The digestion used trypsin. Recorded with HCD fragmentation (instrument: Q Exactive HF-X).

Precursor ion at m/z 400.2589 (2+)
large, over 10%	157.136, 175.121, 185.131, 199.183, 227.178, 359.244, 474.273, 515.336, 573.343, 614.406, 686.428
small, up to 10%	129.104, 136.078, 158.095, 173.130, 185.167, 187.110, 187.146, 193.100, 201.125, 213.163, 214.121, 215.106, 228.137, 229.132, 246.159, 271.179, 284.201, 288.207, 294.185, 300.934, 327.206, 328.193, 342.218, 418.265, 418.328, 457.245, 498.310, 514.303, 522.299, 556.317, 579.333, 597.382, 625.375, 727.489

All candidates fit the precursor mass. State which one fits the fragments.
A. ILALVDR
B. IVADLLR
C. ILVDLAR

Candidate C.

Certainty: 99%
Fragment assignments: 157.136 [int LA-CO] | 158.095 [y1-NH3] | 175.121 [y1] | 185.131 [int LA] | 185.167 [int LV-CO] | 187.110 [int VD-CO] | 199.183 [a2] | 213.163 [int LV] | 215.106 [int VD] | 227.178 [b2] | 229.132 [y2-NH3] | 246.159 [y2] | 328.193 [int LVD] | 342.218 [y3-NH3] | 359.244 [y3] | 457.245 [y4-NH3] | 474.273 [y4] | 556.317 [y5-NH3] | 573.343 [y5] | 686.428 [y6]